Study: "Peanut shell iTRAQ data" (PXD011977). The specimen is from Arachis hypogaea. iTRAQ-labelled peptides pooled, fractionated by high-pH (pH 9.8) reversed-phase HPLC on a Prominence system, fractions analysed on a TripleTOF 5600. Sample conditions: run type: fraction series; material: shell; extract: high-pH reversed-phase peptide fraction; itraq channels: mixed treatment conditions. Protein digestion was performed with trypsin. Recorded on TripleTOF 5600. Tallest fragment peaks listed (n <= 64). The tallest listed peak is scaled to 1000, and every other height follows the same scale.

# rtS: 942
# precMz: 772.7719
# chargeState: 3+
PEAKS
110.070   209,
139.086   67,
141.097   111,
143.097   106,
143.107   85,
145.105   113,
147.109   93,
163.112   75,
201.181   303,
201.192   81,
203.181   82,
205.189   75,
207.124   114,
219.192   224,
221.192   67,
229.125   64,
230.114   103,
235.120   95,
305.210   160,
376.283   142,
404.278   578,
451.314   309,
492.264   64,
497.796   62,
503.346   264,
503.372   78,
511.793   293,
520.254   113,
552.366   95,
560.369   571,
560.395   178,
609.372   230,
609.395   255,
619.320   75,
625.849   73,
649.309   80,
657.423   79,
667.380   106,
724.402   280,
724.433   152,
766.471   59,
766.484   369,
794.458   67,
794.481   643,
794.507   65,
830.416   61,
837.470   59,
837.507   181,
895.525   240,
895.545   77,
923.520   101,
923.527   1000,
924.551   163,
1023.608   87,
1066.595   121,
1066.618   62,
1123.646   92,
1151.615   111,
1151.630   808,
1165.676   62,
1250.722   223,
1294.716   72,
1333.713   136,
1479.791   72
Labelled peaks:
451.314  y1 +K[iTRAQ8plex]
552.366  y2 +T
609.395  y3 +G
724.402  y4 +D
837.507  y5 +L
1066.595  y7 +TQ
1165.676  y8 +V
1294.716  y9 +E
404.278  b1 +[iTRAQ8plex]-V
503.346  b2 +V
560.369  b3 +G
657.423  b4 +P
794.481  b5 +H
923.527  b6 +E
511.793  b7^2+ +V
1151.630  b8 +E
1250.722  b9 +V
625.849  b9^2+
1479.791  b11 +TQ
667.380  b10-H2O^2+
376.283  a1
766.484  a5
895.525  a6
207.124  internal-PH-CO
230.114  internal-TQ
235.120  internal-PH
110.070  Imm-H
305.210  whole tag
Rank 1: [iTRAQ8plex]-VVGPHEVEVTQLDGTK[iTRAQ8plex]
Est. probability: 0.99
Lower-ranked matches: none
Modifications: an iTRAQ 8-plex tag on the N-terminus and an iTRAQ 8-plex tag on K16
Formula: C88[13C]14H170N26[15N]2O32
Precursor error: -0.3 ppm
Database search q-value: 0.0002
Neutral mass: 2315.294 Da